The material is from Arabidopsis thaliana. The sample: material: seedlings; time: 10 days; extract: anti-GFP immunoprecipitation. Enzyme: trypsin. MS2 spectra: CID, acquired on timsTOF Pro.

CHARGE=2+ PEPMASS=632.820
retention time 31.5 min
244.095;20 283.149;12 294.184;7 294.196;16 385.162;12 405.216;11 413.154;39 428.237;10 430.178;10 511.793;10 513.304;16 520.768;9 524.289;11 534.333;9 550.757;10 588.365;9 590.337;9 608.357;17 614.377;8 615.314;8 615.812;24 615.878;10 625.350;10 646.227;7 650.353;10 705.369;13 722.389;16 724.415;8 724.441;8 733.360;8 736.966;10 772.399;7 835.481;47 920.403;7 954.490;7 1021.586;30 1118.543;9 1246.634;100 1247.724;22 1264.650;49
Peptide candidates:
#1 QDWLNGKEFK (prob. 99%)
Modified residues: none | Formula: C58H85N15O17 | Monoisotopic mass: 1263.6248 Da | Share of listed intensity explained: 39% | Cleavages seen: 6 of 9 | Measured neutral mass: 1263.625 Da | Residues whose order the peaks leave open: Q1-D2, G6-E8
Peak labels: 244.10 b2+, 294.18 y2+, 405.22 y3-H2O+, 413.15 b3-NH3+, 430.18 b3+, 550.76 b9-H2O++, 590.34 y5-H2O+, 608.36 y5+, 705.37 y6-NH3+, 722.39 y6+, 835.48 y7+, 1118.54 b9+, 1264.65 precursor+